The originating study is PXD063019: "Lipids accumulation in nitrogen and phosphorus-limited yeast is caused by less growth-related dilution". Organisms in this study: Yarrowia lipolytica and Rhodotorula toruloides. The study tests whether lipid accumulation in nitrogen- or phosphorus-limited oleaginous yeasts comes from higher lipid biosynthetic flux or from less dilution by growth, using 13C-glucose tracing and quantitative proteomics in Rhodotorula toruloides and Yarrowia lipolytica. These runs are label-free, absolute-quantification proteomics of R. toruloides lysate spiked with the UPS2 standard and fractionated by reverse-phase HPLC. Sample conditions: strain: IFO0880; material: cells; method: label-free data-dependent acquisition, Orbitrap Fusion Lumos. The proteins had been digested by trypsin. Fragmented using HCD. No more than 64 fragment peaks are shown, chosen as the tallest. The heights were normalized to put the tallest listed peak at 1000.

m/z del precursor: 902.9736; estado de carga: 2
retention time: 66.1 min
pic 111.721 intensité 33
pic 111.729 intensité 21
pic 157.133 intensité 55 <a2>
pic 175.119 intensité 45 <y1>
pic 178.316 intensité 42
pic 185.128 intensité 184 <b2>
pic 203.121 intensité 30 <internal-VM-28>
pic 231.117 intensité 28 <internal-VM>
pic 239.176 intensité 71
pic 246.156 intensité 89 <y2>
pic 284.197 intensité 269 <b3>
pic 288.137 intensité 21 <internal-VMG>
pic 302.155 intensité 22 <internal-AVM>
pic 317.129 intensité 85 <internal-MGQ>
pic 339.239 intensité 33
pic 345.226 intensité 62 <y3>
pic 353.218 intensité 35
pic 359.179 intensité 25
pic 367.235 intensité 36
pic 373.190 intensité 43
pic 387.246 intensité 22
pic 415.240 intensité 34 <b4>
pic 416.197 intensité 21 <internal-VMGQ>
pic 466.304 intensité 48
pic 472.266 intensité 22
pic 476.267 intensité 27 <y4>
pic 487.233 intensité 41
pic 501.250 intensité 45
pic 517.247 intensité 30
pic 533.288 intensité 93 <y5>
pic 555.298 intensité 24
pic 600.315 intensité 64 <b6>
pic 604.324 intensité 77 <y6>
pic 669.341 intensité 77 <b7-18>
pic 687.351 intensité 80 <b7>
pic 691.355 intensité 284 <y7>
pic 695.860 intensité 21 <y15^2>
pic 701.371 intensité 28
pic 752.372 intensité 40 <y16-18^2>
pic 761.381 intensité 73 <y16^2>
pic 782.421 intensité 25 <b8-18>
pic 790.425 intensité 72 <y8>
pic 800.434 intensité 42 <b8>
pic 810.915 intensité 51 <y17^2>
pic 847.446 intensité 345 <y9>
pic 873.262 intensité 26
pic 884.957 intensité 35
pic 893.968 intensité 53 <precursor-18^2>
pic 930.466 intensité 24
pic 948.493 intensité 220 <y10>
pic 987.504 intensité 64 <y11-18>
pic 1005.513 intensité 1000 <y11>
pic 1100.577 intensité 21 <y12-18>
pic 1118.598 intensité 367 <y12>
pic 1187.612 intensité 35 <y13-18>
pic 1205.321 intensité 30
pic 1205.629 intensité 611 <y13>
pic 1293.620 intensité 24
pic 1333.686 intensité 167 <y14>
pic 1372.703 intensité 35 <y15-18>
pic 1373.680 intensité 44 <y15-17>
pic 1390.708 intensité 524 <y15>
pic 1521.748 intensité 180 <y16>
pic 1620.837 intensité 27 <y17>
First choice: IAVMGQSLGTGVSAGMVAR (99%)
Modifications: none
Elemental formula: C75H133N23O24S2
Error: -0.5 ppm
Bonds covered: 17 of 18
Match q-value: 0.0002
Order not fixed by the main ion series: I1-A2